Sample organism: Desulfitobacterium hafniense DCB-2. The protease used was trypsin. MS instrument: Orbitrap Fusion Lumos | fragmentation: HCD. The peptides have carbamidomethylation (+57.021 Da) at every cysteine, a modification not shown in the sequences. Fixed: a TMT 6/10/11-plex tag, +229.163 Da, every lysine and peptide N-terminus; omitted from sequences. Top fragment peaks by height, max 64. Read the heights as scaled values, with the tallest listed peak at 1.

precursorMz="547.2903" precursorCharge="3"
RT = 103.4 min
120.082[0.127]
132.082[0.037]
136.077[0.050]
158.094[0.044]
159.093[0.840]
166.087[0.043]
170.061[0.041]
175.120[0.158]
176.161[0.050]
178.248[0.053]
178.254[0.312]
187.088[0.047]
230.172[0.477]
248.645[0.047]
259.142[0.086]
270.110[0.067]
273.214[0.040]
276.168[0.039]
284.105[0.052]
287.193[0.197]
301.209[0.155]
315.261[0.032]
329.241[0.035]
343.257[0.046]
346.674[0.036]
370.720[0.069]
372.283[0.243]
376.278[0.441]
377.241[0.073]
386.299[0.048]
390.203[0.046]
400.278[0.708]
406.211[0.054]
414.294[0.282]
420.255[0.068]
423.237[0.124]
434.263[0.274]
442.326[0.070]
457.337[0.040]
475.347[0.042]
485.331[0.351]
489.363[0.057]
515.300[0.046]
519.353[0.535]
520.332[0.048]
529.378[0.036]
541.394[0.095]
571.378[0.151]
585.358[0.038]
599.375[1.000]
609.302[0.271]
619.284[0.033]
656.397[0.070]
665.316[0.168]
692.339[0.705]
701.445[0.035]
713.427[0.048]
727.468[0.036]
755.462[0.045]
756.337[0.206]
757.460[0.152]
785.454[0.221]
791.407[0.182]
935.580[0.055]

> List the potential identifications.
ALANWVM[Oxidation]GEFTR
Confidence in the match: 99%

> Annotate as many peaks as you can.
175.120 y1 +R, 276.168 y2 +T, 423.237 y3 +F, 609.302 y5 +GE, 756.337 y6 +M[Oxidation], 301.209 b1 +A, 414.294 b2 +L, 485.331 b3 +A, 599.375 b4 +N, 785.454 b5 +W, 158.094 y1-NH3, 259.142 y2-NH3, 406.211 y3-NH3, 692.339 y6-CH4SO, 791.407 y7-CH4SO, 273.214 a1, 386.299 a2, 457.337 a3, 571.378 a4, 757.460 a5, 120.082 imm. F, 159.093 imm. W, 230.172 cleaved tag

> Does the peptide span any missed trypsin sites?
None were missed.